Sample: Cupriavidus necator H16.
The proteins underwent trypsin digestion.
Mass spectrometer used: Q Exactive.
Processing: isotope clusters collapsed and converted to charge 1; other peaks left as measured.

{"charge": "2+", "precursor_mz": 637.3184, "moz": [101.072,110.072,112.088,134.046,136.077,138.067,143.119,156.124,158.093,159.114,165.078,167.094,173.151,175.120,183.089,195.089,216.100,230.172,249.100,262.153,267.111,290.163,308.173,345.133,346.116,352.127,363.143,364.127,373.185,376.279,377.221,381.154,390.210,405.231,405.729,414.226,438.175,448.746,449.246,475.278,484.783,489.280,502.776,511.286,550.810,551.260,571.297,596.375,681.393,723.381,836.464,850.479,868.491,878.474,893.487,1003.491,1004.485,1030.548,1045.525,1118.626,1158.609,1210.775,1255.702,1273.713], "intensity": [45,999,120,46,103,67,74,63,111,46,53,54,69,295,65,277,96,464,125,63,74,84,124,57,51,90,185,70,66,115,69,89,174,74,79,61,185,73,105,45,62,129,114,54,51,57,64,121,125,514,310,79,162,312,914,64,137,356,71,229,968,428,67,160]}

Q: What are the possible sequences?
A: {"NEHGIYAVGTGR": "99%"}

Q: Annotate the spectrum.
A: 110.07 Imm-H, 893.49 y9, 723.38 y7, 1030.55 y10, 836.46 y8, 175.12 y1, 195.09 internal HG, 363.14 b3-H2O, 438.18 b4, 390.21 y4, 489.28 y5, 249.10 internal EH-H2O, 308.17 internal HGI, 112.09 Imm-R-NH3, 158.09 y1-NH3, 136.08 Imm-Y, 216.10 a2, 381.15 b3, 267.11 internal EH, 364.13 b3-NH3, 373.19 y4-NH3, 571.30 y11-H2O^2, 551.26 b5, 167.09 internal HG-CO

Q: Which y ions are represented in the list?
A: y1, y4, y5, y7, y8, y9 and y10.